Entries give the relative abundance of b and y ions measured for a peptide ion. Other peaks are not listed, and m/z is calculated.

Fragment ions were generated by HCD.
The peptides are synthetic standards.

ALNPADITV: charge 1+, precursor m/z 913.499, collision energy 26
185.1284   0.040 <b2>
219.1339   0.030 <y2>
299.1714   0.280 <b3>
396.2242   0.110 <b4>
467.2613   0.120 <b5>
582.2882   0.730 <b6>
615.3348   1.000 <y6>
695.3723   0.980 <b7>
729.3777   0.140 <y7>
796.4199   0.300 <b8>

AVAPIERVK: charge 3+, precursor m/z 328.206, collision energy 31
147.1128   0.080 <y1>
171.1128   0.220 <b2>
242.1499   0.020 <b3>
246.1812   0.020 <y2>
322.7081   0.040 <y5(2+)>
371.2345   1.000 <y6(2+)>
402.2823   0.080 <y3>
406.7531   0.110 <y7(2+)>
531.3250   0.510 <y4>
644.4090   0.630 <y5>
741.4617   0.210 <y6>

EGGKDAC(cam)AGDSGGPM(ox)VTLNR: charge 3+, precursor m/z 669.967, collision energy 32
175.1190   0.080 <y1>
187.0713   0.010 <b2>
244.0928   0.050 <b3>
289.1619   0.140 <y2>
375.2024   0.010 <y6(2+)>
402.2459   0.170 <y3>
423.7287   1.000 <y7(2+)>
452.2395   0.260 <y8(2+)>
480.7502   0.070 <y9(2+)>
503.2936   0.620 <y4>
524.2662   0.060 <y10(2+)>
558.2518   0.060 <b6>
581.7251   0.010 <b13(2+)>
602.3621   0.430 <y5>
718.2825   0.070 <b7>
749.3975   0.140 <y6>
753.3034   0.020 <b16(2+)>
789.3196   0.050 <b8>
846.4502   0.220 <y7>
903.4717   0.110 <y8>
960.4931   0.150 <y9>
961.3680   0.080 <b10>
1047.5251   0.070 <y10>
1105.4215   0.030 <b12>
1162.4430   0.080 <b13>
1219.5736   0.010 <y12>

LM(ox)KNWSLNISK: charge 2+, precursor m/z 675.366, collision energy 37
147.1128   0.500 <y1>
234.1448   1.000 <y2>
261.1267   0.258 <b2>
347.2289   0.210 <y3>
389.2217   0.048 <b3>
461.2718   0.323 <y4>
503.2646   0.145 <b4>
545.3062   0.161 <y9(2+)>
574.3559   0.242 <y5>
618.8239   0.081 <y10(2+)>
661.3879   0.436 <y6>
847.4672   0.355 <y7>
961.5101   0.387 <y8>
1003.5030   0.065 <b8>
1089.6051   0.339 <y9>

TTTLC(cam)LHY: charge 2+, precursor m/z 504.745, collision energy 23
182.0812   1.000 <y1>
203.1026   0.540 <b2>
304.1503   0.030 <b3>
319.1401   0.090 <y2>
353.1731   0.020 <y5(2+)>
403.6969   0.140 <y6(2+)>
417.2344   0.020 <b4>
432.2242   0.060 <y3>
454.2207   0.090 <y7(2+)>
592.2548   0.250 <y4>
705.3389   0.260 <y5>
806.3865   0.910 <y6>
907.4342   0.050 <y7>

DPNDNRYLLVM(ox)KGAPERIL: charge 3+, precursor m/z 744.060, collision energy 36
132.1019   0.030 <y1>
213.0870   0.030 <b2>
245.1860   0.010 <y2>
327.1299   0.030 <b3>
356.6541   0.040 <b6(2+)>
401.2871   0.100 <y3>
438.1858   0.130 <b7(2+)>
442.1569   0.030 <b4>
442.2716   0.140 <y8(2+)>
494.7278   0.160 <b8(2+)>
515.7893   0.080 <y9(2+)>
551.2698   0.140 <b9(2+)>
565.3235   0.030 <y10(2+)>
600.8040   0.030 <b10(2+)>
621.8655   0.010 <y11(2+)>
627.3824   0.510 <y5>
698.4196   0.190 <y6>
712.3009   0.030 <b6>
755.4410   1.000 <y7>
802.3985   0.010 <b14(2+)>
875.3642   0.060 <b7>
883.5359   0.300 <y8>
895.0113   0.020 <y15(2+)>
952.5248   0.020 <y16(2+)>
988.4483   0.140 <b8>
1009.5462   0.020 <y17(2+)>
1030.5714   0.060 <y9>
1101.5323   0.140 <b9>
1129.6398   0.020 <y10>
1200.6007   0.070 <b10>

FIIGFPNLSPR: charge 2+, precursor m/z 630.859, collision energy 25
261.1598   0.650 <b2>
272.1717   0.050 <y2>
342.1954   0.110 <y6(2+)>
359.2037   0.070 <y3>
374.2438   0.110 <b3>
415.7296   0.080 <y7(2+)>
431.2653   0.110 <b4>
500.7823   0.490 <y9(2+)>
557.3244   0.030 <y10(2+)>
578.3337   0.120 <b5>
586.3307   0.030 <y5>
683.3835   1.000 <y6>
830.4519   0.190 <y7>
887.4734   0.780 <y8>
902.5134   0.020 <b8>
989.5455   0.010 <b9>
1000.5574   0.780 <y9>

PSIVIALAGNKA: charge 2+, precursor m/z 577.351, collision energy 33
185.0921   0.930 <b2>
218.1499   0.180 <y2>
298.1761   1.000 <b3>
332.1928   0.110 <y3>
379.2320   0.080 <y8(2+)>
389.2143   0.320 <y4>
397.2445   0.690 <b4>
460.2514   0.440 <y5>
485.3082   0.010 <y10(2+)>
510.3286   0.160 <b5>
573.3355   0.360 <y6>
581.3657   0.180 <b6>
644.3726   0.670 <y7>
694.4498   0.060 <b7>
757.4567   0.790 <y8>
765.4869   0.020 <b8>
822.5084   0.010 <b9>
856.5251   0.630 <y9>
969.6091   0.270 <y10>
1056.6411   0.330 <y11>